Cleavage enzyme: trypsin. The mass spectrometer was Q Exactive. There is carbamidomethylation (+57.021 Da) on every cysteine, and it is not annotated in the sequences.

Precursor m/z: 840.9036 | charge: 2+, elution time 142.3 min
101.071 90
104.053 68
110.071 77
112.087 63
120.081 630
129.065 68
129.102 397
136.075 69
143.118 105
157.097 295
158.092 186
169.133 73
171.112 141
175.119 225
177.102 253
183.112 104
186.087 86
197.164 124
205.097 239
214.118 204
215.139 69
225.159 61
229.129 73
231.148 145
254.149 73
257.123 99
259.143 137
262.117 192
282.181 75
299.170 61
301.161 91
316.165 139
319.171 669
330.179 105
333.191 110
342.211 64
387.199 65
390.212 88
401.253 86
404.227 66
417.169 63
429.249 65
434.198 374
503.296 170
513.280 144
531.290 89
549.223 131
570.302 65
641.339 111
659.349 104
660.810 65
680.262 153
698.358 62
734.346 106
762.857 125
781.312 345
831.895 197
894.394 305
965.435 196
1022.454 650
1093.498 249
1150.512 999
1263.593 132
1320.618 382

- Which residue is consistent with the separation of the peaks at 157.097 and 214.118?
  Measured gap 57.021 versus residue mass 57.021: a match to glycine (G).

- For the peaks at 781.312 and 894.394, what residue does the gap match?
  The residue matching the gap of 113.082 is leucine or isoleucine (L/I), residue mass 113.084.

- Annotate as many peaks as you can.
  175.119 -> y1; 319.171 -> y3; 434.198 -> y4; 549.223 -> y5; 680.262 -> y6; 781.312 -> y7; 894.394 -> y8; 965.435 -> y9; 1022.454 -> y10; 1093.498 -> y11; 1150.512 -> y12; 1263.593 -> y13; 1320.618 -> y14; 660.810 -> y14++; 734.346 -> y15++; 762.857 -> y16++; 157.097 -> b2; 214.118 -> b3; 531.290 -> b6; 659.349 -> b8; 158.092 -> y1-NH3; 301.161 -> y3-H2O; 417.169 -> y4-NH3; 513.280 -> b6-H2O; 570.302 -> b7-H2O; 641.339 -> b8-H2O; 698.358 -> b9-H2O; 129.102 -> a2; 503.296 -> a6; 831.895 -> p-H2O++; 101.071 -> int(GA-CO); 129.065 -> int(GA); 143.118 -> int(GL-CO); 171.112 -> int(GL); 177.102 -> int(GF-CO); 186.087 -> int(GAG); 205.097 -> int(GF); 215.139 -> int(LT); 257.123 -> int(GAGA); 262.117 -> int(GFG); 299.170 -> int(GLGA); 104.053 -> Imm-M; 112.087 -> Imm-R-NH3; 120.081 -> Imm-F

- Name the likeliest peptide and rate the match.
  - GVGFGLGAGALTMDDGSR	secure, 99%

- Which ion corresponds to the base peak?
  m/z 1150.512 is due to y12, that is, the last 12 residues (GAGALTMDDGSR), charge 1+.

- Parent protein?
  BMA-MLP-1, isoform c (Bma-mlp-1, A0A1I9FZX5), residues 133 to 150.

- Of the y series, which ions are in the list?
  y1, y3, y4, y5, y6, y7, y8, y9, y10, y11, y12, y13, y14, y15 and y16.

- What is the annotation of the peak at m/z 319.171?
  m/z 319.171 represents y3, namely the last 3 residues (GSR), charge 1+.